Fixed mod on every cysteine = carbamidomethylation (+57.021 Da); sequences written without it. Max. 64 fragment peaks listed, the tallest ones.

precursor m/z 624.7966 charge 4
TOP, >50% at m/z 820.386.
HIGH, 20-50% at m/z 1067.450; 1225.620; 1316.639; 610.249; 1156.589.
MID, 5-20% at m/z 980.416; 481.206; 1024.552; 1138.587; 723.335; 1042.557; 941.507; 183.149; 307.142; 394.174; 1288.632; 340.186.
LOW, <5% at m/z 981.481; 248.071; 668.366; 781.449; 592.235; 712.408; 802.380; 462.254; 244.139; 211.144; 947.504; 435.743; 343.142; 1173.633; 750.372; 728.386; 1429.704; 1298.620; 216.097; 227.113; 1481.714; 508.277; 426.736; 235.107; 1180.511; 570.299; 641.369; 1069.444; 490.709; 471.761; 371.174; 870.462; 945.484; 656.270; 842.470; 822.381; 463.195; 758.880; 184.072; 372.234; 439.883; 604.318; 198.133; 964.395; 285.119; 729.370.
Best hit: SRKPTAAGTATNCLSCPIESSCK (prob. 99%)
Formula: C99H170N32O37S3 | Error: +0.2 ppm | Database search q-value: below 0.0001 | Protein match: Streptomycin biosynthesis protein StrI (SMACR_04219, A0A8S8ZR15) | Location: 263-285 | Residues whose order the peaks leave open: S1-R2, P4-A6, G8-T9, C22-K23
Peak annotations: PI-CO internal (183.149), PI internal (211.144), TN internal (216.097), b2-NH3+ (227.113), b2+ (244.139), SC internal (248.071), y2+ (307.142), PIE internal (340.186), CPI internal (371.174), b3+ (372.234), y3+ (394.174), b9-H2O++ (426.736), b9++ (435.743), b10-H2O++ (462.254), y4-H2O+ (463.195), y4+ (481.206), y8++ (490.709), b12-NH3++ (570.299), y5-H2O+ (592.235), y5+ (610.249), b6+ (641.369), b7+ (712.408), y6+ (723.335), b15-NH3++ (750.372), b15++ (758.880), y7-H2O+ (802.380), y7+ (820.386), b9+ (870.462), b10+ (941.507), y8+ (980.416), b11-H2O+ (1024.552), b11+ (1042.557), y9+ (1067.450), b12-H2O+ (1138.587), b12+ (1156.589), y10+ (1180.511), a13+ (1288.632), b13-H2O+ (1298.620), b13+ (1316.639), b14+ (1429.704)

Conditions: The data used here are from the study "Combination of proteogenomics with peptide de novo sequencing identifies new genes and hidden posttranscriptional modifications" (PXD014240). The sample was taken from Sordaria macrospora. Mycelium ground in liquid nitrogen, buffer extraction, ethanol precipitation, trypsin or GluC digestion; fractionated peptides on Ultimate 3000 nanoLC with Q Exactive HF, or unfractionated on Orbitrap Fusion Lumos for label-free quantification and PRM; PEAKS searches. Conditions of this sample: strain: R19027 (wild type); genotype: wild type; genome: PRJNA391581; material: mycelium; time: 7 days; medium: BMM liquid medium; method: trypsin digestion, pH 8. Digest: trypsin.